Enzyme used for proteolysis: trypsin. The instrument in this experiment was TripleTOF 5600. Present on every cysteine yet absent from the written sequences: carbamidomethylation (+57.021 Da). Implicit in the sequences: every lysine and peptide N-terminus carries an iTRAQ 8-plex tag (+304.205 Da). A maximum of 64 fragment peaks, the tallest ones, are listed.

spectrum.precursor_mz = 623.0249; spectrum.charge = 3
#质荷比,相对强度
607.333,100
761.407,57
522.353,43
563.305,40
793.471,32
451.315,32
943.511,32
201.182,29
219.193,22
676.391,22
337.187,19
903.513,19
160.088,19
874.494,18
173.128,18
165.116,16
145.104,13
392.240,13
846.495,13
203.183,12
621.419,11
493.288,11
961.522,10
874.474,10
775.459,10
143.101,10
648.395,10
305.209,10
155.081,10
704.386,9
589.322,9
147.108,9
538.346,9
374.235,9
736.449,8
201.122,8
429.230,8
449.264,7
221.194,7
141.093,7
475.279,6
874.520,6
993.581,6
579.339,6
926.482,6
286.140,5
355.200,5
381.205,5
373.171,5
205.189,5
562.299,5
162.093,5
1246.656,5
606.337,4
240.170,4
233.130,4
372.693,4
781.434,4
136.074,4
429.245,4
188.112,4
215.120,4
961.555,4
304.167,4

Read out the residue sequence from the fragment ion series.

Neutral mass 1866.053 Da (precursor m/z 623.0249, 3+).

The y ions, taken from the C-terminus, build up from water plus a proton (19.018):
y1 451.315: +432.297 = K(+304.21)
y2 522.353: +71.038 = A
y3 621.419: +99.066 = V
y4 736.449: +115.030 = D
y5 793.471: +57.022 = G
y7 993.581: +200.110 = a gap that fits L/I + S, or T + V (order open)
Last y ion to MH+: 873.48 = residues left unassigned

b-ion series, N-terminus onward, starting at 1.007 (a proton):
b1 392.240: +391.233 = S with the terminal +304.21
b2 493.288: +101.048 = T
b3 607.333: +114.045 = N
b4 704.386: +97.053 = P
b5 761.407: +57.021 = G
b6 874.494: +113.087 = L/I
b7 961.522: +87.028 = S
b? 1246.656: +285.134 = a gap that fits E + R, or V + W (order open)
Spacing between the final b ion and MH+ minus water: 602.39 = residues left unassigned

Joining the ladders at b 961.522 and y 793.471: 113.07 = L/I

The match is the peptide STNPGISIGDVAK. Its calculated mass is 1866.067 Da. The ladders do not distinguish L from I.

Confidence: 99%
Fragment ions:
m/z 607.333: b3
m/z 761.407: b5
m/z 522.353: y2
m/z 793.471: y5
m/z 451.315: y1
m/z 943.511: b7-H2O
m/z 676.391: a4
m/z 874.494: b6
m/z 173.128: internal IS-CO
m/z 392.240: b1
m/z 846.495: a6
m/z 621.419: y3
m/z 493.288: b2
m/z 961.522: b7
m/z 775.459: y5-H2O
m/z 305.209: cleaved tag
m/z 155.081: internal PG
m/z 704.386: b4
m/z 589.322: b3-H2O
m/z 736.449: y4
m/z 201.122: internal IS
m/z 475.279: b2-H2O
m/z 993.581: y7
m/z 579.339: a3
m/z 286.140: internal IGD
m/z 373.171: internal SIGD
m/z 1246.656: b10